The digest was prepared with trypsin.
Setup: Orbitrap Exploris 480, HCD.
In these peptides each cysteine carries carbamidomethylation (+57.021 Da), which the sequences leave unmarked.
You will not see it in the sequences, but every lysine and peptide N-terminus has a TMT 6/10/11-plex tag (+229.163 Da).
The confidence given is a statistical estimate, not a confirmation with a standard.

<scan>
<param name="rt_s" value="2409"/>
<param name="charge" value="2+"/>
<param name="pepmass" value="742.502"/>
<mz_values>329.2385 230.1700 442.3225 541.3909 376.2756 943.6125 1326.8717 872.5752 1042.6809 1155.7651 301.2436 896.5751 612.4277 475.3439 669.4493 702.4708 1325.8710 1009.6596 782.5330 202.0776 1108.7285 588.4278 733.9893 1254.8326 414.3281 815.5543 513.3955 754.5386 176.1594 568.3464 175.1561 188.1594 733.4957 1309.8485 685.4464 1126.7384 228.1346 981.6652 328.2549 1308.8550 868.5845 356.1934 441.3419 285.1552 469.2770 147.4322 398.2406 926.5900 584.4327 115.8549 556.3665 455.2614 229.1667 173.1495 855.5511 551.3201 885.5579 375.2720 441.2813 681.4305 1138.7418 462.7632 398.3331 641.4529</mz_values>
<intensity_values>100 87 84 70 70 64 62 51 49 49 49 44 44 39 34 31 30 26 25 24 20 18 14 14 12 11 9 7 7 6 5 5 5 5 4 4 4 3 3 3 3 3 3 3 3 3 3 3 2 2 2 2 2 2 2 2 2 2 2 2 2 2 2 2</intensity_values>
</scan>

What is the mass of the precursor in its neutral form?
1482.989 Da, found by subtracting 1.00728 from the m/z and multiplying the difference by 2.

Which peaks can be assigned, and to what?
{"b1": 329.2385, "tag ion": 230.1700, "b2": 442.3225, "b3": 541.3909, "y1": 376.2756, "y7": 943.6125, "y6": 872.5752, "y8": 1042.6809, "y9": 1155.7651, "a1": 301.2436, "b7": 896.5751, "b4": 612.4277, "y2": 475.3439, "b5": 669.4493, "y4": 702.4708, "b8": 1009.6596, "b6": 782.5330, "b9": 1108.7285, "y3": 588.4278, "prec-NH3^2": 733.9893, "a2": 414.3281, "y5": 815.5543, "a3": 513.3955, "a6": 754.5386, "prec-H2O^2": 733.4957, "y4-NH3": 685.4464, "LN internal": 228.1346, "a8": 981.6652, "a7": 868.5845, "AGLN internal": 356.1934, "GLN internal": 285.1552, "GLNI internal": 398.2406, "y7-NH3": 926.5900, "a4": 584.4327, "y6-NH3": 855.5511, "y9-NH3": 1138.7418, "a5": 641.4529}

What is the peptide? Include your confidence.
VIVAGLNIVK, 0.99

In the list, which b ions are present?
b1, b2, b3, b4, b5, b6, b7, b8 and b9.

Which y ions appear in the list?
y1, y2, y3, y4, y5, y6, y7, y8 and y9.

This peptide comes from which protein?
Large ribosomal subunit protein uL24 (rplX, A0A1Z3W7E4, Chryseobacterium indologenes), residues 41 to 50.

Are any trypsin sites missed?
No site was missed.